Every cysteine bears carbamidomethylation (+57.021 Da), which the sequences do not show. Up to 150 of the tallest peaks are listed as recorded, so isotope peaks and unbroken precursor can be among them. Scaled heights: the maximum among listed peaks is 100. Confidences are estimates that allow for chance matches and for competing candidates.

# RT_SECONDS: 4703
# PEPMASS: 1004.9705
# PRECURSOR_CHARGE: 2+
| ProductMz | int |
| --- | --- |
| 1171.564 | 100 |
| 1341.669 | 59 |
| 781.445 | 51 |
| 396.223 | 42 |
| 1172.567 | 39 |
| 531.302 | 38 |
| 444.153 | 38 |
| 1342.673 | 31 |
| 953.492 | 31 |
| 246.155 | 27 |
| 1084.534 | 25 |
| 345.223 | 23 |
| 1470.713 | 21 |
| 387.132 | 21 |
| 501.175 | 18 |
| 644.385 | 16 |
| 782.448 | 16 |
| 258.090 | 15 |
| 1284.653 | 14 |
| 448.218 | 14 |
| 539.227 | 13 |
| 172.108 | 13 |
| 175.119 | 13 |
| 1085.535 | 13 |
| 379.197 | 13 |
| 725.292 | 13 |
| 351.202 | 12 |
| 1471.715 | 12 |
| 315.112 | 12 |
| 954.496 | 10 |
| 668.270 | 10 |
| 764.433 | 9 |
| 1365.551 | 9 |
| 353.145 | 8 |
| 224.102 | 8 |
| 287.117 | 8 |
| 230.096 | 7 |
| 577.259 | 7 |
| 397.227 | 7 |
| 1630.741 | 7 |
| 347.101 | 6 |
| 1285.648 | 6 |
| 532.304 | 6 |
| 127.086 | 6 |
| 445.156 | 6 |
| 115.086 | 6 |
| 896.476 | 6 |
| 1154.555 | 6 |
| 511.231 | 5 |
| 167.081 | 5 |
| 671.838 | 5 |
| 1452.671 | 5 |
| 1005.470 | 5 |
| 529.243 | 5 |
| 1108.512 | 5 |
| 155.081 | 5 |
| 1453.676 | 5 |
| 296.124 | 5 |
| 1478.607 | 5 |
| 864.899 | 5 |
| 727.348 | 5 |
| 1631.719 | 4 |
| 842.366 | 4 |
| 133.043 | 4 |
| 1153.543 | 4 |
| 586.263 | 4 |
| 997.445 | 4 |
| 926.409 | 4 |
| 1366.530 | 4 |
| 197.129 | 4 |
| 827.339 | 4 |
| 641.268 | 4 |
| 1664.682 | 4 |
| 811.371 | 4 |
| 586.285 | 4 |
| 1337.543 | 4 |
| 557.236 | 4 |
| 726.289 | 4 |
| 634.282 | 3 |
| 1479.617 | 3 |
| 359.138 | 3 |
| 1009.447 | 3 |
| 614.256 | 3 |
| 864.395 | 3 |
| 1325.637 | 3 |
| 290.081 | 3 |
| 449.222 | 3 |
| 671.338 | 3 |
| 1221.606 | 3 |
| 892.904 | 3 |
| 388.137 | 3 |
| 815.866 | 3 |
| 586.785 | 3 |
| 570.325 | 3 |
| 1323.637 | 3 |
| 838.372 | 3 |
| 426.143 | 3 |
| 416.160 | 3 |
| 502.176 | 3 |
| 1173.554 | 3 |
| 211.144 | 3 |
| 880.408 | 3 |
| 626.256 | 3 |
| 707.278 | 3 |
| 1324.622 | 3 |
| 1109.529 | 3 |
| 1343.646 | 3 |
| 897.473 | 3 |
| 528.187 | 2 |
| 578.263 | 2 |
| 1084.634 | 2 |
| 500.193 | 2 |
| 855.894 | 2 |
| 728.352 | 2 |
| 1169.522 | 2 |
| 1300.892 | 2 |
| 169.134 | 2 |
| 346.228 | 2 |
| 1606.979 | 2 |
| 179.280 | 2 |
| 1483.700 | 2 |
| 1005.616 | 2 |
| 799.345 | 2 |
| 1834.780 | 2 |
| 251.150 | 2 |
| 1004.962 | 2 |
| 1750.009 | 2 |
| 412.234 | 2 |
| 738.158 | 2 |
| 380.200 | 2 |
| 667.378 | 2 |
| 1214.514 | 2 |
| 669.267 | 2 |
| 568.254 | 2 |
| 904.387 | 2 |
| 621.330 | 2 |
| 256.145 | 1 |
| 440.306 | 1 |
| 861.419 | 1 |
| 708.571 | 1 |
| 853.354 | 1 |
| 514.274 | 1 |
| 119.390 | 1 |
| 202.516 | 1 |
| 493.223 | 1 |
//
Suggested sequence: [Gln->pyro-Glu]-QIGPCEGISMGDHLWVAR (confidence 99%)
PTMs: cyclisation to pyroglutamate on the N-terminus
Elemental formula: C87H133N25O26S2
Calculated monoisotopic mass: 2007.9295 Da
Explained intensity: 71%
Source protein: Glutamine synthetase (GLUL, P15104)
Protein positions: 205-222
Precursor neutral mass: 2007.926 Da
Residues the ladder does not order: Q1-I2
Fragment assignments: 175.119 = y1, 246.155 = y2, 345.223 = y3, 531.302 = y4, 644.385 = y5, 781.445 = y6, 896.476 = y7, 953.492 = y8, 1084.534 = y9, 1171.564 = y10, 586.285 = y10 2+, 1284.653 = y11, 1341.669 = y12, 671.338 = y12 2+, 1470.713 = y13, 1630.741 = y14, 864.395 = y15 2+, 892.904 = y16 2+, 379.197 = b4, 539.227 = b5, 668.270 = b6, 725.292 = b7, 838.372 = b8, 1365.551 = b13, 514.274 = y4-NH3, 1153.543 = y10-H2O, 727.348 = y13-NH3 2+, 855.894 = y15-NH3 2+, 707.278 = b7-H2O, 197.129 = a2, 351.202 = a4, 511.231 = a5, 1004.962 = p 2+, 127.086 = internal GP-CO, 155.081 = internal GP, 230.096 = internal PC-CO, 251.150 = internal HL, 258.090 = internal PC, 290.081 = internal CE, 315.112 = internal GPC, 347.101 = internal CEG, 387.132 = internal PCE, 444.153 = internal GPCE, 557.236 = internal PCEGI, 133.043 = immonium C(cam), 346.228 = y3 isotope, 380.200 = b4 isotope, 388.137 = internal PCE isotope, 445.156 = internal GPCE isotope, 532.304 = y4 isotope, 586.785 = y10 2+ isotope, 669.267 = b6 isotope, 726.289 = b7 isotope, 782.448 = y6 isotope, 864.899 = y15 2+ isotope, 897.473 = y7 isotope, 954.496 = y8 isotope, 1085.535 = y9 isotope, 1154.555 = y10-H2O isotope, 1172.567 = y10 isotope, 1285.648 = y11 isotope, 1342.673 = y12 isotope, 1471.715 = y13 isotope

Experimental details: This one is from Homo sapiens. The sample: clinical group: histologically normal; time: adult; material: retina; extract: basic reversed-phase peptide fractionation; method: basic reversed-phase fractionation, LTQ Orbitrap Elite; fraction: 19. Fragmented using HCD.